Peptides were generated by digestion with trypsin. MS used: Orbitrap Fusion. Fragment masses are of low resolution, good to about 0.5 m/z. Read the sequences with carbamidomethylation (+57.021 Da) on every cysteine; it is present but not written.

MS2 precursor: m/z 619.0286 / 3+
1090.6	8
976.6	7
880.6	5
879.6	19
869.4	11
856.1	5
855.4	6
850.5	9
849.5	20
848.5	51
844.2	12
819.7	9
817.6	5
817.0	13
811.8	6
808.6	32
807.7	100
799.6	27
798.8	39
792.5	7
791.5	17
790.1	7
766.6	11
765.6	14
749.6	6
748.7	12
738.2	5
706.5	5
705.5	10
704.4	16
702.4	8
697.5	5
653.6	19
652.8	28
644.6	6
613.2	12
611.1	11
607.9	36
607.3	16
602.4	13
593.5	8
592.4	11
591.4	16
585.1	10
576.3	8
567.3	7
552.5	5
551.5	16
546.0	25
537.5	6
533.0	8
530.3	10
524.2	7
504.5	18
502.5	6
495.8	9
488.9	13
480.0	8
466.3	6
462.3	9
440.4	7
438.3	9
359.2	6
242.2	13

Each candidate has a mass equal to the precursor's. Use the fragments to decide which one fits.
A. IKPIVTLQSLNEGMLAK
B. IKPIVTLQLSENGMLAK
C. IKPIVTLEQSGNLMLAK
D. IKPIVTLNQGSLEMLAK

(D)
The b and y ions that match come to 14 for A, 14 for B, 13 for C and 24 for D.

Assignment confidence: 0.99
Ion assignments:
807.7 → y15++
848.5 → y8
652.8 → y12++
546.0 → y10++
849.5 → y8 isotope
879.6 → b8
504.5 → b9++
791.5 → y7
591.4 → y5
551.5 → b5
704.4 → y6
765.6 → b7
602.4 → y11++
242.2 → b2
488.9 → y9++
613.2 → parent-H2O+++
819.7 → b15++
462.3 → y4
702.4 → y13++
533.0 → b10++
1090.6 → y10
576.3 → b11++
976.6 → y9
792.5 → y7 isotope
440.4 → b8++
880.6 → b8 isotope
697.5 → b13++
552.5 → b5 isotope